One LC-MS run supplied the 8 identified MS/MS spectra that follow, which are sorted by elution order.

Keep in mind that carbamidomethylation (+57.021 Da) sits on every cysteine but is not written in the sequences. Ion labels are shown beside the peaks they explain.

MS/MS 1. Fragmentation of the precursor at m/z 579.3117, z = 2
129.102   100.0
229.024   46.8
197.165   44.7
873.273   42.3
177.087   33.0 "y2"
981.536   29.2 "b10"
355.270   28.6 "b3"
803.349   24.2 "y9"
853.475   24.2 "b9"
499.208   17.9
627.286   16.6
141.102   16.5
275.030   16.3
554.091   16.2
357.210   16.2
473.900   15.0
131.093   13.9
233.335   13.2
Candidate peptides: {"KILPGGSAEQTG": "90%"}
Modifications: none | Error: +0.0 ppm | Explained intensity: 27% | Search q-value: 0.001

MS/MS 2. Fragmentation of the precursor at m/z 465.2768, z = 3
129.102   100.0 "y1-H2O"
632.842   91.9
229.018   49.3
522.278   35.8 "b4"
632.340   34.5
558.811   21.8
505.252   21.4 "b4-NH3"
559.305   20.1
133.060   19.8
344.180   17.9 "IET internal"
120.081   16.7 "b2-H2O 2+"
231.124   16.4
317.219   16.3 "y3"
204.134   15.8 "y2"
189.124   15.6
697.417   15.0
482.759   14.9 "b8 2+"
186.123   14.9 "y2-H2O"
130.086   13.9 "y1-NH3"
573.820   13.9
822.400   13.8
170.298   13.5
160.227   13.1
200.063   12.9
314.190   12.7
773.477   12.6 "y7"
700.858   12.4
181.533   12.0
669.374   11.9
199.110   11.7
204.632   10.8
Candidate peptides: {"KQQHVIETLIGK": "90%"}
Modifications: none | Error: -0.2 ppm | Explained intensity: 40% | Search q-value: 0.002

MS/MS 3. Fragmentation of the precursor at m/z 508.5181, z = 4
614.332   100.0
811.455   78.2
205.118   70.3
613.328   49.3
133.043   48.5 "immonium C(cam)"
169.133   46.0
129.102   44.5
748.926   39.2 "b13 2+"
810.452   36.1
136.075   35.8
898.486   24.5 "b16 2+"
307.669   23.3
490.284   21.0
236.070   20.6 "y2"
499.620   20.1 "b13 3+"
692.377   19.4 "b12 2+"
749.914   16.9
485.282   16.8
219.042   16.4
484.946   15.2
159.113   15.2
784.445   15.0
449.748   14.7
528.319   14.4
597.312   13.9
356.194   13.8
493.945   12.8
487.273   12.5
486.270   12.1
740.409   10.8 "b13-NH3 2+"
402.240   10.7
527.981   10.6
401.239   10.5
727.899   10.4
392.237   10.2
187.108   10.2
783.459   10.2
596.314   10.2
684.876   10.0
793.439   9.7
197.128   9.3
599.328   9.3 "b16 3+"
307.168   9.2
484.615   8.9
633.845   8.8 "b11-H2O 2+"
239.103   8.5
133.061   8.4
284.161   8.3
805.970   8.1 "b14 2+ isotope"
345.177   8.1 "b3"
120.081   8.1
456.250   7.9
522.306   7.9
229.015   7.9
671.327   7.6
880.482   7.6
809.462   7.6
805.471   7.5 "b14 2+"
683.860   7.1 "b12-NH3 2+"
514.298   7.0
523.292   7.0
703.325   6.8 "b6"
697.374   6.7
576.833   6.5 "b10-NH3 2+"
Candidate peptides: {"KTDSRDKPLKDVIIADCG": "90%"}
Modifications: only the fixed ones | Error: -1.6 ppm | Explained intensity: 21% | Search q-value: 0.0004

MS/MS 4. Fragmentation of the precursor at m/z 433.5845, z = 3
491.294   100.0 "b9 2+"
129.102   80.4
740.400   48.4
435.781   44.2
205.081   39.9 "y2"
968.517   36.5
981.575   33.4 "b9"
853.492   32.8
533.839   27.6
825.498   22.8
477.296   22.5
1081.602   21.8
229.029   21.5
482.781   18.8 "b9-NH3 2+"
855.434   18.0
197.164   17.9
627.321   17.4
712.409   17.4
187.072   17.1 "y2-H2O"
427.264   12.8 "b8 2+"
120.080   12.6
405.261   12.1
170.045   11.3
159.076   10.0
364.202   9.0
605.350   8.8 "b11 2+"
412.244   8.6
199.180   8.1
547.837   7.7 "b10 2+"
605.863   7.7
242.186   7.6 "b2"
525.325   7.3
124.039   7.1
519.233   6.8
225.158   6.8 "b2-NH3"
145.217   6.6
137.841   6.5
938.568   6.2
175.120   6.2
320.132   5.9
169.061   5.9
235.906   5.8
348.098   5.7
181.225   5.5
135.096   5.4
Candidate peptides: {"KLLLDRGGQIDA": "90%"}
Modifications: none | Error: -2.9 ppm | Explained intensity: 30% | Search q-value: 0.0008

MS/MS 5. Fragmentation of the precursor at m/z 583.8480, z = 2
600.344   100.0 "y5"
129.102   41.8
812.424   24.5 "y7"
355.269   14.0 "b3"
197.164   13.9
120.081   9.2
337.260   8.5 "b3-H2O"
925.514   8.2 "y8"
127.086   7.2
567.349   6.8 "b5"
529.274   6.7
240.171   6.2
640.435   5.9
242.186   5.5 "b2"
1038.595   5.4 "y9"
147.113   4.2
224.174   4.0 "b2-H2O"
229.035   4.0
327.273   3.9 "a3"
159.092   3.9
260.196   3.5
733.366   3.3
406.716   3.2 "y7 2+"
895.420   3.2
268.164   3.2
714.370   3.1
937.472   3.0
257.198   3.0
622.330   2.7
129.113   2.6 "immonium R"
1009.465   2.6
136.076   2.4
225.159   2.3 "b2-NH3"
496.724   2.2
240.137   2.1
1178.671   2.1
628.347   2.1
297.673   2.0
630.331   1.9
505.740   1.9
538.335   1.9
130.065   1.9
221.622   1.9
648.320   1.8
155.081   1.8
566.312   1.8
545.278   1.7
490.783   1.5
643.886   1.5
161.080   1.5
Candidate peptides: {"KLIPDPRNLT": "90%"}
Modifications: none | Error: -0.4 ppm | Explained intensity: 53% | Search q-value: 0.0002
Further peaks fit a co-eluting peptide: KHNELTGDNVGPLILK, 3+, precursor 583.33. Ions: y1 at 147.113 | y2 at 260.196 | b5 at 622.330 | y6 at 640.435 | b8 at 895.420 | b9 at 1009.465

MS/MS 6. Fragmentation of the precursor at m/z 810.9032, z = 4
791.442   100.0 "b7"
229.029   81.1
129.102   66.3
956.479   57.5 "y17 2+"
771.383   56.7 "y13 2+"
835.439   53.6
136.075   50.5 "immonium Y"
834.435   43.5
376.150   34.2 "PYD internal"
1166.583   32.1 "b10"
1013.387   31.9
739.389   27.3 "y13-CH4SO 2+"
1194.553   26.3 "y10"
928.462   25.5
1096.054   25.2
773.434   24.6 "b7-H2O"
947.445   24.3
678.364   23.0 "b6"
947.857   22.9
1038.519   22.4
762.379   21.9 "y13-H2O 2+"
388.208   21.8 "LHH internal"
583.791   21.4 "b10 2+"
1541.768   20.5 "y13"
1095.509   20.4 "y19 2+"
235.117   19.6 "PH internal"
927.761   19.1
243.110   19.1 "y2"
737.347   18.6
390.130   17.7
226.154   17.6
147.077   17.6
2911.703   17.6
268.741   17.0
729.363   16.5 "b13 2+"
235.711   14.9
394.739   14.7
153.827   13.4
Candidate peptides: {"KHSLPDLPYDYGALEPHINAQIM[Oxidation]QLHHS": "90%"}
Modifications: oxidation on M23 | Error: +0.5 ppm | Explained intensity: 51% | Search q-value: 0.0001

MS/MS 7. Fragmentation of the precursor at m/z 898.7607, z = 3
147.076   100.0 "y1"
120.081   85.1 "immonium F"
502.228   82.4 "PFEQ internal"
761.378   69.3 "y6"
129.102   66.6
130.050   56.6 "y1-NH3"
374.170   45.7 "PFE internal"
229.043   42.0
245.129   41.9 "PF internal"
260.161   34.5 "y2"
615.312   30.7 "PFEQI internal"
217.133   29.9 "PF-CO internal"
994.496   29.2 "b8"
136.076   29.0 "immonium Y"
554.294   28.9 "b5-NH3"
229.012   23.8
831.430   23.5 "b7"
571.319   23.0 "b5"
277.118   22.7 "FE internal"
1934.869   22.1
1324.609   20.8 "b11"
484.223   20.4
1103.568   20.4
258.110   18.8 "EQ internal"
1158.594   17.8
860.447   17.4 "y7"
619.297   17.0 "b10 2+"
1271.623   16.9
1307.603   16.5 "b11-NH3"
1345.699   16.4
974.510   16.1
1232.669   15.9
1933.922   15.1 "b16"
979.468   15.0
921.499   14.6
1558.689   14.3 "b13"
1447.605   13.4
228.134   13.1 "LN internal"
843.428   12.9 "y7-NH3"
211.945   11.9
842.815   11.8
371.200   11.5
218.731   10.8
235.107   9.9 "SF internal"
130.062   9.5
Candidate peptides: {"KNTLNPYYNESFSFEVPFEQIQ": "90%"}
Modifications: none | Error: -1.7 ppm | Explained intensity: 70% | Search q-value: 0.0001

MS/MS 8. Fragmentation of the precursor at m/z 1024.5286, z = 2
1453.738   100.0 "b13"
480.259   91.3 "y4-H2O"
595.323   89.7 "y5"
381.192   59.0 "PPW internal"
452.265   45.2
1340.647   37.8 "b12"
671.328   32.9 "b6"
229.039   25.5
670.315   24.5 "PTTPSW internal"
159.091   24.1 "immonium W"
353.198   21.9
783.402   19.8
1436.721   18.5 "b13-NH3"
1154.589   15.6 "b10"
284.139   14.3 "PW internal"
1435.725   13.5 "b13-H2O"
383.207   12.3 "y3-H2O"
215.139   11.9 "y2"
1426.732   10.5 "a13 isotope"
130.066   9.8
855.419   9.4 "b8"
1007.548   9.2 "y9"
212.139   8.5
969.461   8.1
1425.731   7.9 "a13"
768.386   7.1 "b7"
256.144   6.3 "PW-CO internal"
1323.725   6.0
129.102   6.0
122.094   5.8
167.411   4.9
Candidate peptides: {"KNEPTTPSWLADIPPWVP": "90%"}
Modifications: none | Error: +0.6 ppm | Explained intensity: 79% | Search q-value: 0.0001

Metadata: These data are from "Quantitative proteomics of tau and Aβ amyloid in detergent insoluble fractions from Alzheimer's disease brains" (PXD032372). Sample from Homo sapiens. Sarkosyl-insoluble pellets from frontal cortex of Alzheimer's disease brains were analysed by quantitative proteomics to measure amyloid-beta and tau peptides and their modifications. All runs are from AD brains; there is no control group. The sample: material: frontal cortex; clinical group: Alzheimer's disease. Proteolysis: Lys-N. The instrument was Orbitrap Eclipse, and the fragmentation method was HCD.